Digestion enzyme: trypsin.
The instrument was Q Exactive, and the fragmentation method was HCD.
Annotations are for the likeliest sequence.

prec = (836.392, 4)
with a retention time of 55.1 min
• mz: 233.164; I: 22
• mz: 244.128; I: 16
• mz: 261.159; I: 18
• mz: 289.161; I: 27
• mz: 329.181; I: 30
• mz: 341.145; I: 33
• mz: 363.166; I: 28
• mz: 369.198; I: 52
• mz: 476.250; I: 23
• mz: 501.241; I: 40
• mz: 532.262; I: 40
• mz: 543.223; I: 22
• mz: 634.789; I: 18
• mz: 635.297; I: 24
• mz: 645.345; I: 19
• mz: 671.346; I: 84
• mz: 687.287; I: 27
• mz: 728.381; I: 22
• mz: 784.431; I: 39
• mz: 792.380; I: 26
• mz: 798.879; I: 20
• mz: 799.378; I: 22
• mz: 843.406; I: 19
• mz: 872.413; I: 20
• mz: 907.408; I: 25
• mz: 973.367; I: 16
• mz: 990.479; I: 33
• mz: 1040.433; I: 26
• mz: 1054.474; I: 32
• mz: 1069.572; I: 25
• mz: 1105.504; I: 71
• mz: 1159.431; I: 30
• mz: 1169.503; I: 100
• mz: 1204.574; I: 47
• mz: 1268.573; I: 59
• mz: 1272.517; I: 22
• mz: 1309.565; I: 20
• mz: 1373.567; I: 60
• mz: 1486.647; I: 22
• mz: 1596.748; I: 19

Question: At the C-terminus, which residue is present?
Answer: R, arginine.

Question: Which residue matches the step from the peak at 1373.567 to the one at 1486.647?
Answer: The match is leucine or isoleucine (L/I): gap 113.080, residue mass 113.084.

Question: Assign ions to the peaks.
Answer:
| m/z | ion |
|---|---|
| 369.198 | y(3) +GHR |
| 532.262 | y(4) +Y |
| 645.345 | y(5) +L |
| 792.380 | y(6) +M(ox) |
| 907.408 | y(7) +D |
| 1054.474 | y(8) +F |
| 1169.503 | y(9) +D |
| 1268.573 | y(10) +V |
| 634.789 | y(10)^2+ |
| 1596.748 | y(13) +TNL |
| 798.879 | y(13)^2+ |
| 872.413 | y(14)^2+ +F |
| 1040.433 | b(8) |
| 1373.567 | b(11) +FEG |
| 687.287 | b(11)^2+ |
| 1486.647 | b(12) +I |
| 728.381 | y(6)-CH4SO |
| 843.406 | y(7)-CH4SO |
| 990.479 | y(8)-CH4SO |
| 1105.504 | y(9)-CH4SO |
| 1204.574 | y(10)-CH4SO |
| 1309.565 | b(11)-CH4SO |
| 233.164 | internal LF-CO |
| 261.159 | internal LF |
| 329.181 | internal TNL |
| 363.166 | internal FTN |
| 476.250 | internal LFTN |
| 799.378 | y(13)^2+ 13C |

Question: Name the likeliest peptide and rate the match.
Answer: TLEYM(ox)RDDFEGILFTNLVDFDM(ox)LYGHR (very strong)

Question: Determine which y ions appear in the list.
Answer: y3, y4, y5, y6, y7, y8, y9, y10, y13 and y14.

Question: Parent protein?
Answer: Phosphopentomutase (deoB, A3DD83, Acetivibrio thermocellus), residues 262 to 288.

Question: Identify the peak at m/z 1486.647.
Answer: m/z 1486.647: b(12), the first 12 residues (TLEYMRDDFEGI), charge 1+.

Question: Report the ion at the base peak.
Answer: That peak, m/z 1169.503, is y(9): the last 9 residues (DFDMLYGHR), charge 1+.